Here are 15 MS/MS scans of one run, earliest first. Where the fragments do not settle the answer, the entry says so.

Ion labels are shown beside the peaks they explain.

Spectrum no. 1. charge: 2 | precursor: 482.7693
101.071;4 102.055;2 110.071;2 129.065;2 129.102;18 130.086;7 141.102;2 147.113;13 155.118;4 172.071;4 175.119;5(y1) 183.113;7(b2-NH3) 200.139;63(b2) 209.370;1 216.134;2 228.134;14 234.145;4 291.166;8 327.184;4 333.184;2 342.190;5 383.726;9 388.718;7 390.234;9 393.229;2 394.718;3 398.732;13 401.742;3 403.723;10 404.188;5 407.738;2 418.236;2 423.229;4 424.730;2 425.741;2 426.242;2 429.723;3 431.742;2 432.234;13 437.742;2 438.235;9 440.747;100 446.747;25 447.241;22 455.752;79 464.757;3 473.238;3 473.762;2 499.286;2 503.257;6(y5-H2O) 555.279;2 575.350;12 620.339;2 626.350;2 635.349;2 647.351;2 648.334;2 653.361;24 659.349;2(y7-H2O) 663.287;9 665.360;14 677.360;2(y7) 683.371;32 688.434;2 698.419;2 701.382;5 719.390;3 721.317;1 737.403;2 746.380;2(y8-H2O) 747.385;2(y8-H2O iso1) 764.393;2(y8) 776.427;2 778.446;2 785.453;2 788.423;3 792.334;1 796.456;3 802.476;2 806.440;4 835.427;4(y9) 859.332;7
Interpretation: KASVGSASTR as its M+1 isotope
Confidence: long shot

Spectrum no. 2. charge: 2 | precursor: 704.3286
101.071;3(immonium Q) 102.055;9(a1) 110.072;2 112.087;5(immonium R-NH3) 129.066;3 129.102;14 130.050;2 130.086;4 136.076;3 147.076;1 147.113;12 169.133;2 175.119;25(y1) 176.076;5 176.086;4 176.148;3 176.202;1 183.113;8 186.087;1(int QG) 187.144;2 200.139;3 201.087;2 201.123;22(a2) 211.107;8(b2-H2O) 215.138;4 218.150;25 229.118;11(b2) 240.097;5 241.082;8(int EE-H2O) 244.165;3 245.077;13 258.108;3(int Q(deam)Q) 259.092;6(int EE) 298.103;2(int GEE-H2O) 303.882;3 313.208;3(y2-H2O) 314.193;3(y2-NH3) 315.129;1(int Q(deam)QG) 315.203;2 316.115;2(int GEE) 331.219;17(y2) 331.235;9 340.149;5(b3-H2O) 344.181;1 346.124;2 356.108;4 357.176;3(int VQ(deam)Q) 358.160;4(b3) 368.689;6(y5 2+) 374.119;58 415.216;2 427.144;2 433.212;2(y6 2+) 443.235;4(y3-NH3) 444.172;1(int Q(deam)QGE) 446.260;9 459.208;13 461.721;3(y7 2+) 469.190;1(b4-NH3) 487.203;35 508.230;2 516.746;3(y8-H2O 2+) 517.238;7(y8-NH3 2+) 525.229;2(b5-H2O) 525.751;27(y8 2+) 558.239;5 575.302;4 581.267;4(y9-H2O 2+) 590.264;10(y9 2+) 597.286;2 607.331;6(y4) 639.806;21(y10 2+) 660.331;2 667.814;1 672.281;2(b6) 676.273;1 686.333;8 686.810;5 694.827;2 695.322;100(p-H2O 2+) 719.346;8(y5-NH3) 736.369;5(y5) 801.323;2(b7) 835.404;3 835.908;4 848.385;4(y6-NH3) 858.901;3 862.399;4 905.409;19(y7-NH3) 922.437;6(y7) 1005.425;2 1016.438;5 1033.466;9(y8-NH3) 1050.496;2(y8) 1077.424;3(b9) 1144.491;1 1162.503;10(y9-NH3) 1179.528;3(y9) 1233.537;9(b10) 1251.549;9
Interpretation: EVQ(deam)QGEEFERR
Confidence: near certain
Formula: C58H90N18O23 | Share of listed intensity explained: 57% | Backbone bonds with an ion: 9 of 10

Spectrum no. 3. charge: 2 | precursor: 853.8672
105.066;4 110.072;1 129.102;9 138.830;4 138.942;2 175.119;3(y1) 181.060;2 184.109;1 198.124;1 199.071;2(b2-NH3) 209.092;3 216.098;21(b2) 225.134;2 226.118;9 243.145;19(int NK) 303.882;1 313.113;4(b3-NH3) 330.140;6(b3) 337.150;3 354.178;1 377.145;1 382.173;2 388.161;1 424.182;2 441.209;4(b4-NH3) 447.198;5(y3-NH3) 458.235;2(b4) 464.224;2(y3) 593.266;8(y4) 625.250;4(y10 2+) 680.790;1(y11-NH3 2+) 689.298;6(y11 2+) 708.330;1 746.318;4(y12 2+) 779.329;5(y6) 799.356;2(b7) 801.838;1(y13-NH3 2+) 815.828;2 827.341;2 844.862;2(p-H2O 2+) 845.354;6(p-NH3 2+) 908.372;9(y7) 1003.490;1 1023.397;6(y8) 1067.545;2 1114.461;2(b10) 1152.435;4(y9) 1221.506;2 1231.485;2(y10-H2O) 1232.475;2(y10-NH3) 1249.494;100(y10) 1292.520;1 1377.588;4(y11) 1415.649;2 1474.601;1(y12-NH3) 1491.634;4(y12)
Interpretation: SQNKPEDEADEW(diox)AR
Confidence: very likely
Formula: C69H103N21O30 | Share of listed intensity explained: 79% | Backbone bonds with an ion: 10 of 13

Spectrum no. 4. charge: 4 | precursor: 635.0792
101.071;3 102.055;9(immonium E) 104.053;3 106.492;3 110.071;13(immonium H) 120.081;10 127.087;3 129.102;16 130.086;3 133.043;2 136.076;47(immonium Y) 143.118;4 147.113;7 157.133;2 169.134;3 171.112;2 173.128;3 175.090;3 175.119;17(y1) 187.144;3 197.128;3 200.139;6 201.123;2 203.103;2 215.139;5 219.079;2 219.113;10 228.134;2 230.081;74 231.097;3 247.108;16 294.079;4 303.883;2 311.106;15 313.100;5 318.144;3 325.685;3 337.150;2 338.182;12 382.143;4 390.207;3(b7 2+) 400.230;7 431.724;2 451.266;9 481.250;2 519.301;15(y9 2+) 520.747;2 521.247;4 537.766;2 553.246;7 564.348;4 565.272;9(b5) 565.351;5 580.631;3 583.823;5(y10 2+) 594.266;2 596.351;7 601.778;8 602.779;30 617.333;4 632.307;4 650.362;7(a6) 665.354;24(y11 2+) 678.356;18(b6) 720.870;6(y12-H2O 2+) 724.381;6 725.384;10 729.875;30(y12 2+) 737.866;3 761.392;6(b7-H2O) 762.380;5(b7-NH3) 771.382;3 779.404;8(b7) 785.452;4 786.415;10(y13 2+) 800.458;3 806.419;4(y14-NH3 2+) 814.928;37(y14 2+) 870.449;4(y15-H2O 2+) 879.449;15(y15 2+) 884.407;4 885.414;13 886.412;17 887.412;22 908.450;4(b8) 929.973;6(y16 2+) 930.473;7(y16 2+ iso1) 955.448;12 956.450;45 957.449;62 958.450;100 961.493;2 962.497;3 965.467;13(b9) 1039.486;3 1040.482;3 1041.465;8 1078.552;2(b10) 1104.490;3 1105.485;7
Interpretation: YRSTGLTEGLEYEHRVTAINAR as its M+1 isotope
Confidence: very likely
Formula: C109H174N34O36 | Share of listed intensity explained: 32% | Backbone bonds with an ion: 10 of 21

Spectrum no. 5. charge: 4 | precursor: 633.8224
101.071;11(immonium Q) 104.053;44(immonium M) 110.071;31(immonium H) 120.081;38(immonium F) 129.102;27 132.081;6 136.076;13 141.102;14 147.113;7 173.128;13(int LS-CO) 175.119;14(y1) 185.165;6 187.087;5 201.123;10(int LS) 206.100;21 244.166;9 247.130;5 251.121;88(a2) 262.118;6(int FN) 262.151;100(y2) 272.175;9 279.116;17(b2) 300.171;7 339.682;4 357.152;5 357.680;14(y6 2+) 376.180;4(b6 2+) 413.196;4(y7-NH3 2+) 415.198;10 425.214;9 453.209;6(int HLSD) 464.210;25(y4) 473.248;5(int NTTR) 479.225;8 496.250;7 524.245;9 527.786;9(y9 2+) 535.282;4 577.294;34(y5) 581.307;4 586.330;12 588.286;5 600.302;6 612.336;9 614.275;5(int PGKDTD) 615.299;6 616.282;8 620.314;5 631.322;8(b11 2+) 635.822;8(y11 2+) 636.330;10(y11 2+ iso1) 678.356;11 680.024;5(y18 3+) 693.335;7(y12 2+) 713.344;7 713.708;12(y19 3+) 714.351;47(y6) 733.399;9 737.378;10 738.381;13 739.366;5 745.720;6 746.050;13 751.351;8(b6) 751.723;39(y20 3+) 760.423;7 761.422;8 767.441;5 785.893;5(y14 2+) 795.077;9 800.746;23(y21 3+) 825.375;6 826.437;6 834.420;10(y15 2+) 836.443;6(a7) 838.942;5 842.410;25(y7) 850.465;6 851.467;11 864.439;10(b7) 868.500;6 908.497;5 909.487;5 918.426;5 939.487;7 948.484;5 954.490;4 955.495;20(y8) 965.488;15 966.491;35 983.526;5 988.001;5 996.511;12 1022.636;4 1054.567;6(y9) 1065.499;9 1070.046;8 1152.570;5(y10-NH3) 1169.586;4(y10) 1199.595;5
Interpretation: MFNTTRIPGKDTDVLQHLSDSR as its M+1 isotope
Confidence: near certain
Formula: C107H175N33O36S | Share of listed intensity explained: 59% | Backbone bonds with an ion: 18 of 21

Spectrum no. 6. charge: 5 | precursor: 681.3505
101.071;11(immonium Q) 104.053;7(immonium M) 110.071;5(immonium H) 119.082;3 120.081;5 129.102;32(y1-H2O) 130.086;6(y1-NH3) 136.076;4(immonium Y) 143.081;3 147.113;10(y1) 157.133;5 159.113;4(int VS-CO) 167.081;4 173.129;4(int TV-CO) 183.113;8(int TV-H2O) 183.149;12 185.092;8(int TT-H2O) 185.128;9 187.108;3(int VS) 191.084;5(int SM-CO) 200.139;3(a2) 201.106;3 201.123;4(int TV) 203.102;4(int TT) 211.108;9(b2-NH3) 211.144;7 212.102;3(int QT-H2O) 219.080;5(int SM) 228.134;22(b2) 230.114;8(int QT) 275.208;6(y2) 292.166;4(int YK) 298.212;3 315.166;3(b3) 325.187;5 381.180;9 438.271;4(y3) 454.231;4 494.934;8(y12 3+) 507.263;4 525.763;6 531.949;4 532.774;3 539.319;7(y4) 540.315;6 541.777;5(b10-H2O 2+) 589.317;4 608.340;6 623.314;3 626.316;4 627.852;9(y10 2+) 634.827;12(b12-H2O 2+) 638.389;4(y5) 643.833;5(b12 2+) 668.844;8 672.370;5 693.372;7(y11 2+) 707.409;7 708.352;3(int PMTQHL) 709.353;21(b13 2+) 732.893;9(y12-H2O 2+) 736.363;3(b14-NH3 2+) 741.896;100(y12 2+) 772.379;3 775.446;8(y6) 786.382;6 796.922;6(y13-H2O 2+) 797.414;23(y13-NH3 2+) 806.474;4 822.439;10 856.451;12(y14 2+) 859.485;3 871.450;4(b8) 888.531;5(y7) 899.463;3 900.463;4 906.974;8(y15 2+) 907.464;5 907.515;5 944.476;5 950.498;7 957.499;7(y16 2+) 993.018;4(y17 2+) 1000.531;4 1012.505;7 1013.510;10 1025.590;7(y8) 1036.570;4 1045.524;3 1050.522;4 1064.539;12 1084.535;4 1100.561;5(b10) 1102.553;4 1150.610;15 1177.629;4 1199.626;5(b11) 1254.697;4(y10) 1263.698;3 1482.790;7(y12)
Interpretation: LNSEGKLEQTVSMATTTQPMTQHLHVTYKK as its M+1 isotope
Confidence: near certain
Formula: C146H241N41O48S2 | Share of listed intensity explained: 65% | Backbone bonds with an ion: 21 of 29

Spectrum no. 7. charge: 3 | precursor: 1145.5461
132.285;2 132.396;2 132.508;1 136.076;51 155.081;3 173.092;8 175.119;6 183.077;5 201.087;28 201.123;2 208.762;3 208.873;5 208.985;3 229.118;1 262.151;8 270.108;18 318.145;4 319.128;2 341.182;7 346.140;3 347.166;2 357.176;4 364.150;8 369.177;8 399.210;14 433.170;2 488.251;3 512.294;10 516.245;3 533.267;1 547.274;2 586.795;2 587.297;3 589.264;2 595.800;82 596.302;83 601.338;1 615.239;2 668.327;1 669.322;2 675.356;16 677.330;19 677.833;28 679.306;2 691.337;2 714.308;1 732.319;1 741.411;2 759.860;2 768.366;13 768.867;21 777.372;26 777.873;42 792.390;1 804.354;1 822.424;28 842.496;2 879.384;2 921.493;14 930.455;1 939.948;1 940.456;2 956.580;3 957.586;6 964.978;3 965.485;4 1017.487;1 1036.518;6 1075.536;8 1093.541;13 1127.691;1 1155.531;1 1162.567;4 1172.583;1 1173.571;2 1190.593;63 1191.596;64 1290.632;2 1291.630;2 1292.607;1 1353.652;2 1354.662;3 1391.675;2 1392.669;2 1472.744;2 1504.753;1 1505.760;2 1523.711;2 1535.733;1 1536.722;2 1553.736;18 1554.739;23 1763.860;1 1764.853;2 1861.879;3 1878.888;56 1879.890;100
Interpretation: no reliable match

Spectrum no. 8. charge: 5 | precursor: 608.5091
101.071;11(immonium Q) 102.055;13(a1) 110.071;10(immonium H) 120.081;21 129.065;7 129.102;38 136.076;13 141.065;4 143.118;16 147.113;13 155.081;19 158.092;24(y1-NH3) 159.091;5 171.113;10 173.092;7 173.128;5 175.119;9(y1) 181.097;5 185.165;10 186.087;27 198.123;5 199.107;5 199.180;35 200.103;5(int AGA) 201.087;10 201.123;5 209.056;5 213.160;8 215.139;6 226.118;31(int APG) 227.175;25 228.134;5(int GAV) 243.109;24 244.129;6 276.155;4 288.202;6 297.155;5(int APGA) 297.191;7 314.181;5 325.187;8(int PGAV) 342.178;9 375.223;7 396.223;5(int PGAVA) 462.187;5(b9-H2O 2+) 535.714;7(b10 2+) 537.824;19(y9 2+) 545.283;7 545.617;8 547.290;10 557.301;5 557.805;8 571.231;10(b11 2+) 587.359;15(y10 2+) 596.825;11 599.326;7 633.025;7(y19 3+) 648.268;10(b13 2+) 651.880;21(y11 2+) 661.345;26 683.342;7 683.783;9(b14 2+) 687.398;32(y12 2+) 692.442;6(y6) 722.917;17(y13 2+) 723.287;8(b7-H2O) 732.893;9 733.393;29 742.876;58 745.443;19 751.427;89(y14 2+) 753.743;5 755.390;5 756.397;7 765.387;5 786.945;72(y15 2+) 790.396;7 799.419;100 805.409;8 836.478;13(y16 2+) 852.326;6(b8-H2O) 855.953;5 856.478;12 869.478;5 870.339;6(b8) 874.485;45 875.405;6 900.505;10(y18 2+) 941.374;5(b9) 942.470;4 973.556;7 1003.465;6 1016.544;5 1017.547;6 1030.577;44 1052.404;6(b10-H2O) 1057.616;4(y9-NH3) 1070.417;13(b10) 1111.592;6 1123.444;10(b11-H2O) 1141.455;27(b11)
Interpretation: EMAHGSQEAEAPGAVAGAAEVPREPPILPR as its M+1 isotope
Confidence: near certain
Formula: C130H209N39O43S | Share of listed intensity explained: 39% | Backbone bonds with an ion: 16 of 29

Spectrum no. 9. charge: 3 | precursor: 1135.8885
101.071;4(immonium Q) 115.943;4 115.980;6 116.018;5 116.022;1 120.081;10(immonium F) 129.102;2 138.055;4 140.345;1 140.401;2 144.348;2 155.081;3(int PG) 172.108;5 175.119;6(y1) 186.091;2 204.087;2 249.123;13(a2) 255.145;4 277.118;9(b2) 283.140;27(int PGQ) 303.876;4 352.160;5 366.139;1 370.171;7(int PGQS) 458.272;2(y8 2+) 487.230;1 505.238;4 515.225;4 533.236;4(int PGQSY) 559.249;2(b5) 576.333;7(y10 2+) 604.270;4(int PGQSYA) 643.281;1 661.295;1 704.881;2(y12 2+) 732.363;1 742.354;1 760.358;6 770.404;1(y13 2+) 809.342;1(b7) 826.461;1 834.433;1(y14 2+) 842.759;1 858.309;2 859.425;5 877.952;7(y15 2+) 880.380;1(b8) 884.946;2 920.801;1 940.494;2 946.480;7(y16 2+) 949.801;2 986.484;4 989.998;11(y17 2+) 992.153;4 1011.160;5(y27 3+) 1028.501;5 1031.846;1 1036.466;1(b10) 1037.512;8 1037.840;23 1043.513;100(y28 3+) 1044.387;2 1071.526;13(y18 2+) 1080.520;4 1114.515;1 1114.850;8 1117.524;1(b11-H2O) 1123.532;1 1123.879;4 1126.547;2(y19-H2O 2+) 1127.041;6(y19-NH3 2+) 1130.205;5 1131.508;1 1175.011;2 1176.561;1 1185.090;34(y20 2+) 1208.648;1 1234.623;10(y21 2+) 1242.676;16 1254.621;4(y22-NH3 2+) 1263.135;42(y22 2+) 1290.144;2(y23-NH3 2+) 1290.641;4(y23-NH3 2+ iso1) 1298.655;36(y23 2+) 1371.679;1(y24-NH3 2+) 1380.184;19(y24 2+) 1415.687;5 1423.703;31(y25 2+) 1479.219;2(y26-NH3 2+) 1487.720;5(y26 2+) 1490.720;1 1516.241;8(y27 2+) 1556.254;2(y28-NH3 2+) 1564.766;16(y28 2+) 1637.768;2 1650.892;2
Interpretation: FEPGQSYAGVVQYSHSQMQEHVSLRSPSIR as its M+1 isotope
Confidence: near certain
Formula: C148H226N44O47S | Share of listed intensity explained: 72% | Backbone bonds with an ion: 19 of 29

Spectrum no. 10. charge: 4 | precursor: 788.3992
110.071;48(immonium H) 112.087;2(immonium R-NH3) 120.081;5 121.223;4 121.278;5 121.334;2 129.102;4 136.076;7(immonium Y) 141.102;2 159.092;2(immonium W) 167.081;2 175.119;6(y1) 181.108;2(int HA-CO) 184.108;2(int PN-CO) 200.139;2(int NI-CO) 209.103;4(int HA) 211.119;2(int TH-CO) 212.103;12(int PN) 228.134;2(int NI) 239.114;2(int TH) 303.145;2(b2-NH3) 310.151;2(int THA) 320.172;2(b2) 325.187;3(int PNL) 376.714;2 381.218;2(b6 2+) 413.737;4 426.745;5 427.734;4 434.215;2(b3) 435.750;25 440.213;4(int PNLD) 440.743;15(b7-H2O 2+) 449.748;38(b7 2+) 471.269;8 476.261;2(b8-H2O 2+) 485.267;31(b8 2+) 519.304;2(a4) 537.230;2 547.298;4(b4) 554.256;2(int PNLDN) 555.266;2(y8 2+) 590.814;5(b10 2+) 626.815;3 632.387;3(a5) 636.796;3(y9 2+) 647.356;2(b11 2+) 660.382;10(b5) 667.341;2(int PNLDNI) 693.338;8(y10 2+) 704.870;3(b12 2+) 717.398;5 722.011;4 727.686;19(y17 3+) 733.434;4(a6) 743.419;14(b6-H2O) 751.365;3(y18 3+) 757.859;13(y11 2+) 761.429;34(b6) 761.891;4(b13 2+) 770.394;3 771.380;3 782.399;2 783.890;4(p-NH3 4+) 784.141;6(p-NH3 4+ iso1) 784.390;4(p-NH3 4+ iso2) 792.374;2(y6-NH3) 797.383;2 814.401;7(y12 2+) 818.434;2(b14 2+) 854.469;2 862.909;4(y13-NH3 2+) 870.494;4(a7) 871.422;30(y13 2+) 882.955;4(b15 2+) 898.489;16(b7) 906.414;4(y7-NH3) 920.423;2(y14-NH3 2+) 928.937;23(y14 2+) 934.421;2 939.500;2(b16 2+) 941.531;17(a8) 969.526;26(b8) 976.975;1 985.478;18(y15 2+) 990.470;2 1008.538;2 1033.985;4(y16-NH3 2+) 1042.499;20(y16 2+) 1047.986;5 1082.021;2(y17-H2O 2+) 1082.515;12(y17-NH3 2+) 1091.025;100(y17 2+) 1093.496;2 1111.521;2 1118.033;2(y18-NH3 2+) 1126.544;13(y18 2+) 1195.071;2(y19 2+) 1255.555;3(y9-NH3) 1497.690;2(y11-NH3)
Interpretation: YRNIITHAPNLDNIELYWNSYNNRR as its M+1 isotope
Confidence: near certain
Formula: C140H209N43O41 | Share of listed intensity explained: 86% | Backbone bonds with an ion: 17 of 24

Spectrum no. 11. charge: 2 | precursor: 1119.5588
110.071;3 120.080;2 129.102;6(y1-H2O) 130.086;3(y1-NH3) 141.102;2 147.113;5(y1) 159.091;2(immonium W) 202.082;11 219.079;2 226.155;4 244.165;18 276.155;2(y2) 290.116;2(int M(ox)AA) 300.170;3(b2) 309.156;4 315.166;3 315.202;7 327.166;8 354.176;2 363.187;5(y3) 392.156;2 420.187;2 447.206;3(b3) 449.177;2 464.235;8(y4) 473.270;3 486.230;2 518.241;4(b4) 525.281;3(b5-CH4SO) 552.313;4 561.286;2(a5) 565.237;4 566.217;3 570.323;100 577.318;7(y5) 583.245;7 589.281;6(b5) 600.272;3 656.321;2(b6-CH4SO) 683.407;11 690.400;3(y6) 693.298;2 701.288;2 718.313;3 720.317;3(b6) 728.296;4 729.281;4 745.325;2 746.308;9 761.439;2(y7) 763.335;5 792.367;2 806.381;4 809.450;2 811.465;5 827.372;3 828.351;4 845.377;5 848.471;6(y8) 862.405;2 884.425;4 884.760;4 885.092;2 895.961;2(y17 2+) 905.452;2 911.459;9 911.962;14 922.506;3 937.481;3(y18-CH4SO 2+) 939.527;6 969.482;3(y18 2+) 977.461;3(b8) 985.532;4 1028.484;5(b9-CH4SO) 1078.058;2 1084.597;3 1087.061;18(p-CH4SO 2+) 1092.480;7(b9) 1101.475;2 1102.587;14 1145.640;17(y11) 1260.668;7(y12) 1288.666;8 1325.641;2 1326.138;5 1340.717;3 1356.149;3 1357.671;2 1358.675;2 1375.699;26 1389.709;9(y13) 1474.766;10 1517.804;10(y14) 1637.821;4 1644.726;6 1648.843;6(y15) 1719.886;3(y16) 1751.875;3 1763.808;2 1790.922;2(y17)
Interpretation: LWM(ox)AAMKEDPTVSALLTSEK as its M+1 isotope
Confidence: very likely
Formula: C98H161N23O32S2 | Share of listed intensity explained: 29% | Backbone bonds with an ion: 16 of 19

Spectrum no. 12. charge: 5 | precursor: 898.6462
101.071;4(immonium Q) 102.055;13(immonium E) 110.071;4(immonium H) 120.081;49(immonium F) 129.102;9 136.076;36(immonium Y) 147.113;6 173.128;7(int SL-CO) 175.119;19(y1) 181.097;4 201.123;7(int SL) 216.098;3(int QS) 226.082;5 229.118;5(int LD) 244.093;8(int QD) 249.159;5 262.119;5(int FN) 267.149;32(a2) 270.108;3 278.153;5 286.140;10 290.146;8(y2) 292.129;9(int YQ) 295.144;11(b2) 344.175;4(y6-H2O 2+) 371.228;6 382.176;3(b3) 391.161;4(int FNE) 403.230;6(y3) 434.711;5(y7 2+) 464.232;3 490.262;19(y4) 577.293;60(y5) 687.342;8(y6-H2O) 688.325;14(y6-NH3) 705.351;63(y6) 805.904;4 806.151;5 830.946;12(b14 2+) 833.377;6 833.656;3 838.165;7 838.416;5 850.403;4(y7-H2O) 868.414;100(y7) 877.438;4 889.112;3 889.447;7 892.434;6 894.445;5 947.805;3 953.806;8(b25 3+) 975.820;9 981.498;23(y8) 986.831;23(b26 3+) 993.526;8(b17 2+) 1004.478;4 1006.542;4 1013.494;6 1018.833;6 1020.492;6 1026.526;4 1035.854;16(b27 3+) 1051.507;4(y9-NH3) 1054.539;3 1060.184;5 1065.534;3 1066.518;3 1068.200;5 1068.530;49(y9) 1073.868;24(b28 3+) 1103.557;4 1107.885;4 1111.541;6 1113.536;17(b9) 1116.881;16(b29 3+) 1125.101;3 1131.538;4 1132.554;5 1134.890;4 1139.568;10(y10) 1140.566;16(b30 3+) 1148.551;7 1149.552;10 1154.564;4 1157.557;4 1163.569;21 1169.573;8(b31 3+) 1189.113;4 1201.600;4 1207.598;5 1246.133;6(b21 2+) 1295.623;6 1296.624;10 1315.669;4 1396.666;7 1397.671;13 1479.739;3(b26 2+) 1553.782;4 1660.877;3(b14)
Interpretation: FFSELEFGRPPPKKPLDYVQDHSSGVFNEASLYQSSIDR as its M+2 isotope
Confidence: near certain
Formula: C204H300N52O63 | Share of listed intensity explained: 71% | Backbone bonds with an ion: 20 of 38

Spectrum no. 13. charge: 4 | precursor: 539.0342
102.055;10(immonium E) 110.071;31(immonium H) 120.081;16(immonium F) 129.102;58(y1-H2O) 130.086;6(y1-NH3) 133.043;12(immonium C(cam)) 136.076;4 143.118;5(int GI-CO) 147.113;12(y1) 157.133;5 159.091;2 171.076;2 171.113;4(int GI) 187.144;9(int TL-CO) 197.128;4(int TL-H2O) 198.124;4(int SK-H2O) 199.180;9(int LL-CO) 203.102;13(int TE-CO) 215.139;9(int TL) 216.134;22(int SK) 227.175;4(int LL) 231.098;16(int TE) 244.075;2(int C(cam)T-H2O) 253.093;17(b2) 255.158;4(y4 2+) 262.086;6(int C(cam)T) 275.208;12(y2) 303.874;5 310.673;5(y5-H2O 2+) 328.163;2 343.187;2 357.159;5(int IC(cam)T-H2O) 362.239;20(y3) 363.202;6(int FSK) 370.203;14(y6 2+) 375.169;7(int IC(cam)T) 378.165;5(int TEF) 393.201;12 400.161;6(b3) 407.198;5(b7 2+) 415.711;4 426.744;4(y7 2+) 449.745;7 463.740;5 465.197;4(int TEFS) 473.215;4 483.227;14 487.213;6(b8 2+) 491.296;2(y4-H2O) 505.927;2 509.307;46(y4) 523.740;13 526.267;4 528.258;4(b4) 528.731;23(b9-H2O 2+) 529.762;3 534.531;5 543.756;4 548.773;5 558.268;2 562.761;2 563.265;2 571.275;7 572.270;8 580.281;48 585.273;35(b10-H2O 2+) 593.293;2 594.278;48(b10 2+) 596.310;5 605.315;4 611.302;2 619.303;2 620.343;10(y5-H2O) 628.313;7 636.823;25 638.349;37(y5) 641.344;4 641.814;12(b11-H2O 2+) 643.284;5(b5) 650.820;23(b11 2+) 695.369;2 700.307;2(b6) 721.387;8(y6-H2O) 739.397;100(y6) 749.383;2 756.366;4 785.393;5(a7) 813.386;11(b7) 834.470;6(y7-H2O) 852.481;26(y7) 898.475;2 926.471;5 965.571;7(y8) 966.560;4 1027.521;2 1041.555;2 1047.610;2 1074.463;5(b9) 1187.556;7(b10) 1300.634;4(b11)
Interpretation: HDFKDGIC(cam)TLLITEFSKK as its M+1 isotope
Confidence: near certain
Formula: C97H154N24O29S | Share of listed intensity explained: 76% | Backbone bonds with an ion: 16 of 17

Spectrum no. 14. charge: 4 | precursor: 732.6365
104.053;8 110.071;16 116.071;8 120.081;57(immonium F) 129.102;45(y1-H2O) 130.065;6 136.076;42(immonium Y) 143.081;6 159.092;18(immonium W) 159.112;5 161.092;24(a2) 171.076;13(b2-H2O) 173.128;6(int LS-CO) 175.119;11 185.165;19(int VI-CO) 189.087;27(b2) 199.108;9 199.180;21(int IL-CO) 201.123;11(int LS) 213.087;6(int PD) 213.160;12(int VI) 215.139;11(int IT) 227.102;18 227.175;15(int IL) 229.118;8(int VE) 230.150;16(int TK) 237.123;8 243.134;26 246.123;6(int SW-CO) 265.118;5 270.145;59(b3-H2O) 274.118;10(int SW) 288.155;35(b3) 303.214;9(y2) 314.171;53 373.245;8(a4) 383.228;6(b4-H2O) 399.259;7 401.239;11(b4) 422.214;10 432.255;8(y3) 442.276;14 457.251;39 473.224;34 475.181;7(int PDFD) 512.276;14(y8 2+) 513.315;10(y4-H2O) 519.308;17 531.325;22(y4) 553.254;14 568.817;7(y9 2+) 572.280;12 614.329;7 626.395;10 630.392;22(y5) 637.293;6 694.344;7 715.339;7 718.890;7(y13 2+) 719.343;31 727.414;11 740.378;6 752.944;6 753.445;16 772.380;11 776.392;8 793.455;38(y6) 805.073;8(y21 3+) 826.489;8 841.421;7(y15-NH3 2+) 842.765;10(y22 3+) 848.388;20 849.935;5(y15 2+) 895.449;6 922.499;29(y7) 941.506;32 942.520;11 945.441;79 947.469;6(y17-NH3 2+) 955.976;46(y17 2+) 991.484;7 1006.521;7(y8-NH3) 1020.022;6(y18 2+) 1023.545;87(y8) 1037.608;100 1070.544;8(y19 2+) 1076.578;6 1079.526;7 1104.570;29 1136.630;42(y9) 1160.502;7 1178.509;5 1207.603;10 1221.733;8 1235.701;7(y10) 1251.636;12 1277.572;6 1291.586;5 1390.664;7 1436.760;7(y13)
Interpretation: TSVILSWTKPDFDGGSVITEYVVERK as its M+1 isotope
Confidence: near certain
Formula: C133H208N32O42 | Share of listed intensity explained: 53% | Backbone bonds with an ion: 18 of 25

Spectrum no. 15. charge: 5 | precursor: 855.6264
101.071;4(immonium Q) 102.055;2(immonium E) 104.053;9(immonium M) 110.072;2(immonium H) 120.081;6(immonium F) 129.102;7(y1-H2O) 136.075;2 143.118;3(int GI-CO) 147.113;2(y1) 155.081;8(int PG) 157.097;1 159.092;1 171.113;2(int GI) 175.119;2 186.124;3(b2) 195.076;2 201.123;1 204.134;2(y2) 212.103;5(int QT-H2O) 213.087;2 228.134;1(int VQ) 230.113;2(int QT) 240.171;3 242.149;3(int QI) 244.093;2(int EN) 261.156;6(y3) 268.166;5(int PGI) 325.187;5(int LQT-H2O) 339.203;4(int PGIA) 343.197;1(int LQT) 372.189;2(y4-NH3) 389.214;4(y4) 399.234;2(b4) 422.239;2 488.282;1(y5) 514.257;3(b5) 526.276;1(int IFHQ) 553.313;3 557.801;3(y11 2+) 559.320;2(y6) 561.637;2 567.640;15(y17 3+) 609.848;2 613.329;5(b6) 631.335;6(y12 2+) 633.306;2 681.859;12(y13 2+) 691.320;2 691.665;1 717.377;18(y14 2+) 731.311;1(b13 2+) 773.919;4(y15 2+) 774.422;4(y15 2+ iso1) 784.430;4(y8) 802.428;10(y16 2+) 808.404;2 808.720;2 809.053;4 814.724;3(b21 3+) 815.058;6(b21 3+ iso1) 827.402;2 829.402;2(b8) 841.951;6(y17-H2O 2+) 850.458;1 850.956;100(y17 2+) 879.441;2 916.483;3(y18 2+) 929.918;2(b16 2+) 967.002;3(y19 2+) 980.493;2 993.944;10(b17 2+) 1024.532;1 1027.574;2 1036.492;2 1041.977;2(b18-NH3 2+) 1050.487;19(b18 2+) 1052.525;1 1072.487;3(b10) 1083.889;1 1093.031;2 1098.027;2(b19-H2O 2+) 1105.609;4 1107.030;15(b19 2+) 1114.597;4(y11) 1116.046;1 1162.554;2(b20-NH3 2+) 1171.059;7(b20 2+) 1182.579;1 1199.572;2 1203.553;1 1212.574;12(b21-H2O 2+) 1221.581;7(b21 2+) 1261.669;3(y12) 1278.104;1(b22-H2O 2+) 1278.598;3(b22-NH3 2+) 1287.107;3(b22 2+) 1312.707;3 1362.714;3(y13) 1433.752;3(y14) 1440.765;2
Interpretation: GKNVDVSENEMEEIFHQILQTMPGIATFSSRPQAVQGGK as its M+1 isotope
Confidence: near certain
Formula: C184H294N52O61S2 | Share of listed intensity explained: 86% | Backbone bonds with an ion: 27 of 38

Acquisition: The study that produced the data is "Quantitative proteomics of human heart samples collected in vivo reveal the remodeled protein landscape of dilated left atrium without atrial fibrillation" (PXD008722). Sample source (organism): Homo sapiens. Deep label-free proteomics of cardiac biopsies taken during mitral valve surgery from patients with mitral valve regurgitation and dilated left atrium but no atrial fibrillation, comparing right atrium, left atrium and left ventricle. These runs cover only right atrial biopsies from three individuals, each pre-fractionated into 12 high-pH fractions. Recorded for this sample: material: right atrium biopsy; clinical group: mitral valve regurgitation; fraction: 5. Digestion protease: trypsin. Tandem mass spectra were obtained on Q Exactive by means of HCD fragmentation.